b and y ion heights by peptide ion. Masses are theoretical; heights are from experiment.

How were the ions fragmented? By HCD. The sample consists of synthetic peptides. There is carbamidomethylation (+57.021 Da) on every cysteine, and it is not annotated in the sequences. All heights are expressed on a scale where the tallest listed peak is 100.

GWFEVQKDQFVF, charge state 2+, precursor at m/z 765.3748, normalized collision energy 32
166.0863;29.00% y1,244.1080;100.00% b2,265.1547;30.00% y2,391.1765;32.01% b3,438.2242;4.00% b7^2+,
495.7376;7.00% b8^2+,520.2191;25.00% b4,559.7669;7.00% b9^2+,619.2875;25.00% b5,633.3011;8.00% b10^2+,
783.4036;13.00% y6,875.4410;30.00% b7,911.4622;12.00% y7,990.4680;18.01% b8,1010.5306;11.00% y8,
1118.5265;58.01% b9,1139.5731;8.00% y9,1265.5950;31.01% b10,1286.6416;3.00% y10

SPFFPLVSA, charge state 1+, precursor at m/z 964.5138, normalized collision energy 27
177.0870;1.00% y2,185.0921;4.00% b2,276.1554;8.00% y3,332.1605;43.99% b3,389.2395;1.00% y4,
479.2289;48.00% b4,486.2922;100.00% y5,576.2817;10.00% b5,633.3607;20.00% y6,689.3657;30.00% b6,
788.4341;48.00% b7,875.4662;8.00% b8,877.4818;2.00% y8

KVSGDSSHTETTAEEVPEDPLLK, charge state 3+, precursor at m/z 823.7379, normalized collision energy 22
406.2316;6.90% y7^2+,470.3337;10.35% y4,615.7835;3.45% b12^2+,651.3021;13.79% b13^2+,715.8234;20.69% b14^2+,
780.3446;37.94% b15^2+,811.4560;68.95% y7,829.8788;100.00% b16^2+,910.5244;10.35% y8,1000.4400;10.35% b19^2+,
1039.5670;6.90% y9,1121.5215;3.45% y21^2+,1168.6096;6.90% y10,1239.6467;3.45% y11

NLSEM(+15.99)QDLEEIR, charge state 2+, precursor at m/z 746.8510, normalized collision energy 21
175.1190;31.57% y1,228.1343;87.35% b2,288.2030;22.11% y2,315.1663;12.63% b3,417.2456;29.47% y3,
444.2089;8.42% b4,525.2502;14.73% y8^2+,546.2882;27.37% y4,589.7715;8.42% y9^2+,591.2443;10.53% b5,
633.2875;100.00% y10^2+,659.3723;14.73% y5,689.8296;28.42% y11^2+,719.3029;6.32% b6,774.3992;25.27% y6,
834.3298;6.32% b7,902.4578;29.47% y7,947.4139;6.32% b8,1049.4932;35.79% y8,1076.4564;7.37% b9,
1178.5358;29.47% y9,1205.4990;6.32% b10,1265.5677;100.00% y10,1318.5831;8.42% b11